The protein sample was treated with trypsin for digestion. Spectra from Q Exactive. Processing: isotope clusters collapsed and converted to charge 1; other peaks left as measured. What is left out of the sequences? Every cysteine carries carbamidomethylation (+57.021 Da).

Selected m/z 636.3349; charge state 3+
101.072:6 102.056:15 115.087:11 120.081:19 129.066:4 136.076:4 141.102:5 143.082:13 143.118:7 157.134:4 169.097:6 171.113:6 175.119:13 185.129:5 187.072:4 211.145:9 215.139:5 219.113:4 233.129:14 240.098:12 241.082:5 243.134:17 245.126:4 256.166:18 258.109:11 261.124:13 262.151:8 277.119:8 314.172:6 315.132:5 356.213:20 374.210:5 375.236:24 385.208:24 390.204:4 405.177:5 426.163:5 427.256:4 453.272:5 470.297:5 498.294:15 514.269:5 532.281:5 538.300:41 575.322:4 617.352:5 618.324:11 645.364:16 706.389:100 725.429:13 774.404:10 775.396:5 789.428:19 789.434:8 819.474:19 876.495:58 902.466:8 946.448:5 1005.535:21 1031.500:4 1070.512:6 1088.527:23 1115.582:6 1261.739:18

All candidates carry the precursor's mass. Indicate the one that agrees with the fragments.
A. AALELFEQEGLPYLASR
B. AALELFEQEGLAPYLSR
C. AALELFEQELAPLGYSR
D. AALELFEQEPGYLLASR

B. The number of matched b and y ions is 15 for A, 17 for B, 12 for C and 12 for D.

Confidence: 99%
Explained peaks: {"101.072": "imm(Q)", "102.056": "imm(E)", "115.087": "a2", "120.081": "imm(F)", "136.076": "imm(Y)", "141.102": "internal AP-CO", "143.082": "b2", "143.118": "internal GL-CO", "157.134": "internal AL-CO", "169.097": "internal AP", "171.113": "internal GL", "175.119": "y1", "185.129": "internal AL", "187.072": "internal EG", "215.139": "internal LE-CO", "233.129": "internal PY-CO", "240.098": "internal EQ-H2O", "243.134": "internal LE", "245.126": "y2-NH3", "256.166": "b3", "258.109": "internal EQ", "261.124": "internal PY", "262.151": "y2", "277.119": "internal FE", "314.172": "internal ALE", "315.132": "internal QEG", "374.210": "internal PYL", "375.236": "y3", "385.208": "b4", "390.204": "internal ELF", "405.177": "internal FEQ", "427.256": "internal ALEL", "470.297": "a5", "498.294": "b5", "538.300": "y4", "618.324": "y5-NH3", "645.364": "b6", "706.389": "y6", "774.404": "b7", "819.474": "y7", "876.495": "y8", "902.466": "b8", "1005.535": "y9", "1031.500": "b9", "1070.512": "b10-H2O", "1088.527": "b10", "1115.582": "y10-H2O"}